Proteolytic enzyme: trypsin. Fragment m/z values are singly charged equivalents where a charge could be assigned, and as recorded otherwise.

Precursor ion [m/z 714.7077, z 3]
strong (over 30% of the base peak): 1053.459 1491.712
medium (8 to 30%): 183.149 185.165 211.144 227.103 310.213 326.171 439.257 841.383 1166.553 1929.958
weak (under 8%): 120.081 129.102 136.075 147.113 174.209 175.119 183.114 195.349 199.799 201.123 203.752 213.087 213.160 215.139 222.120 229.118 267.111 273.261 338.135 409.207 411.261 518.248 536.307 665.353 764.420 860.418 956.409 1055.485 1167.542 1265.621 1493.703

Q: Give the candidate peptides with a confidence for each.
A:
* IVPIVEPEVLPDGEHDLDR [99%]

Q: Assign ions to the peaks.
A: 175.119 y1; 183.149 int(PI-CO); 185.165 a2; 201.123 int(VE-CO); 211.144 int(PI); 213.087 int(PD); 213.160 b2; 227.103 int(EP); 229.118 int(VE); 267.111 int(EH); 310.213 b3; 326.171 int(VEP); 439.257 int(PIVE); 536.307 int(PIVEP); 665.353 int(PIVEPE); 841.383 y7; 860.418 y15^2+; 956.409 y8; 1053.459 y9; 1166.553 y10; 1265.621 y11; 1491.712 y13; 1929.958 y17

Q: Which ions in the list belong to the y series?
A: y1, y7, y8, y9, y10, y11, y13, y15 and y17.

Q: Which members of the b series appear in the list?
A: b2 and b3.

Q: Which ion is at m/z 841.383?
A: The identity of the m/z 841.383 peak is y7: the last 7 residues (GEHDLDR), charge 1+.